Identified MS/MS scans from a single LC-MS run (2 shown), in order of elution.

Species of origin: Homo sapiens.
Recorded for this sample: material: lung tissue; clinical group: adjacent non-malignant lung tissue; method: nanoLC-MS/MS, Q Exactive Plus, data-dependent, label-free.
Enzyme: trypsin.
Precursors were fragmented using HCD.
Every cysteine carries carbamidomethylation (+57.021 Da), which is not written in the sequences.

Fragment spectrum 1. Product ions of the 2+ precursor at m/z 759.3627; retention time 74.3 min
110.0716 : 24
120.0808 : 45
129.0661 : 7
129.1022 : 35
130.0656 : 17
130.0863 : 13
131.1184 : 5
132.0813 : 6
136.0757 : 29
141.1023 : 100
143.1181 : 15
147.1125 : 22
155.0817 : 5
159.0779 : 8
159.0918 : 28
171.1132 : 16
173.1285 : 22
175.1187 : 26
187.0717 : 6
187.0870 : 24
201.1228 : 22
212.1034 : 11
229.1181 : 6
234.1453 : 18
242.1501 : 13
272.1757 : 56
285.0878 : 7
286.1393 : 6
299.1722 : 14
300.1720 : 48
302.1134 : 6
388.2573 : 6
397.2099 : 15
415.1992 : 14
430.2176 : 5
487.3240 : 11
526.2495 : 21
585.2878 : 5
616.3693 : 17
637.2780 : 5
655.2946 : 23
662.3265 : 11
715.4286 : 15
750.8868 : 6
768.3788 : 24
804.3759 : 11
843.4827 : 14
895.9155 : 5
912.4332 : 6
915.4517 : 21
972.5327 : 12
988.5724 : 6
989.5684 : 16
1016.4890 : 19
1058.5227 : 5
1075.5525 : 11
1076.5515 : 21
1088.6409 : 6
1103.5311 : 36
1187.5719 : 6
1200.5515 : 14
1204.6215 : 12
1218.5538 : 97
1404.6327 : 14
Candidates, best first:
- LWN(deam)STFLEEYSK [0.99]
Protein's organism: Homo sapiens
Fragment ions: 120.0808: Imm-F, 129.1022: y(1)-H2O, 130.0863: y(1)-NH3, 136.0757: Imm-Y, 147.1125: y(1), 159.0918: Imm-W, 234.1453: y(2), 272.1757: a(2), 300.1720: b(2), 302.1134: int(WN(deam)), 397.2099: y(3), 415.1992: b(3), 526.2495: y(4), 637.2780: y(5)-H2O, 655.2946: y(5), 768.3788: y(6), 915.4517: y(7), 1016.4890: y(8), 1103.5311: y(9), 1200.5515: y(10)-H2O, 1218.5538: y(10), 1404.6327: y(11)

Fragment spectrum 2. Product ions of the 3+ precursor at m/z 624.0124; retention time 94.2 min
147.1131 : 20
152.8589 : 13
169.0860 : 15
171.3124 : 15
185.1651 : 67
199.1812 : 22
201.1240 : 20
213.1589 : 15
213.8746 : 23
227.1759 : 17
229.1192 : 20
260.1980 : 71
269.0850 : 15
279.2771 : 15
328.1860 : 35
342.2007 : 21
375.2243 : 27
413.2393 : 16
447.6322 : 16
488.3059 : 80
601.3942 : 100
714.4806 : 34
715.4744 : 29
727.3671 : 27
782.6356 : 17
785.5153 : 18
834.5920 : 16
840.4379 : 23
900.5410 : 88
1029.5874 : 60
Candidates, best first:
- IVDLGDNLEDALILDIK at M+1 [0.90]
Protein's organism: Homo sapiens
Fragment ions: 147.1131: y(1), 185.1651: a(2), 199.1812: int(LI-CO), 201.1240: int(DL-CO), 213.1589: b(2), 227.1759: int(LI), 229.1192: int(DL), 260.1980: y(2), 328.1860: b(3), 342.2007: int(ILD), 375.2243: y(3), 413.2393: int(DALI), 488.3059: y(4), 601.3942: y(5), 714.4806: y(6), 727.3671: b(7), 785.5153: y(7), 840.4379: b(8), 900.5410: y(8), 1029.5874: y(9)